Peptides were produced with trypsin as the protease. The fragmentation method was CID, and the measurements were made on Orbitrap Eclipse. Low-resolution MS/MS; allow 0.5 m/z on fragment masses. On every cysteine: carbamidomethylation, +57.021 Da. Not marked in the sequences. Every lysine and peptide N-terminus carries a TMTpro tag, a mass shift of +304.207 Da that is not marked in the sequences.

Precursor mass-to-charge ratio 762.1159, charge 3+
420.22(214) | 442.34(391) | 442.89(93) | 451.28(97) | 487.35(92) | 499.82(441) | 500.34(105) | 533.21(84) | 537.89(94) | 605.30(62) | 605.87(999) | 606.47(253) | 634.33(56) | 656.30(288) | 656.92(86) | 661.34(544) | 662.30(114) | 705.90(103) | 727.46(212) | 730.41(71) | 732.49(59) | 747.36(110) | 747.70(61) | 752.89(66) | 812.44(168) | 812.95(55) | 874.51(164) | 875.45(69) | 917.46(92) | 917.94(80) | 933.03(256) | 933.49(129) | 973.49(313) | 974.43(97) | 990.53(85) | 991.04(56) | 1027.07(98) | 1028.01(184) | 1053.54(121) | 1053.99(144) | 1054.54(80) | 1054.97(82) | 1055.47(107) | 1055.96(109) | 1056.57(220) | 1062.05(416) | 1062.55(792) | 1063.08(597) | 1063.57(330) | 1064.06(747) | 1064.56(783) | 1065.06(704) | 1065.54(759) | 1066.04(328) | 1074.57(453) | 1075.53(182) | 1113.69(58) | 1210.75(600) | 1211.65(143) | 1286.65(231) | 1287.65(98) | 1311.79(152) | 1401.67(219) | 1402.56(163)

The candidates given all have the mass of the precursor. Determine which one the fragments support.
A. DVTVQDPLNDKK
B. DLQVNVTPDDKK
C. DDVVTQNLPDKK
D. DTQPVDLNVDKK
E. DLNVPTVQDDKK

B (DLQVNVTPDDKK).

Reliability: 99%
Matched peaks: 420.22 -> b(1)+; 442.34 -> y(2)++; 451.28 -> y(1)+; 487.35 -> b(6)++; 499.82 -> y(3)++; 533.21 -> b(2)+; 537.89 -> b(7)++; 605.87 -> y(5)++; 656.30 -> y(6)++; 661.34 -> b(3)+; 662.30 -> b(3)+ 13C; 705.90 -> y(7)++; 732.49 -> a(4)+; 812.44 -> y(9)++; 874.51 -> b(5)+; 875.45 -> b(5)+ 13C; 917.46 -> b(11)++; 933.03 -> y(11)++; 973.49 -> b(6)+; 974.43 -> b(6)+ 13C; 1056.57 -> b(7)-H2O+; 1074.57 -> b(7)+; 1075.53 -> b(7)+ 13C; 1113.69 -> y(4)+; 1210.75 -> y(5)+; 1211.65 -> y(5)+ 13C; 1286.65 -> b(9)+; 1287.65 -> b(9)+ 13C; 1311.79 -> y(6)+; 1401.67 -> b(10)+; 1402.56 -> b(10)+ 13C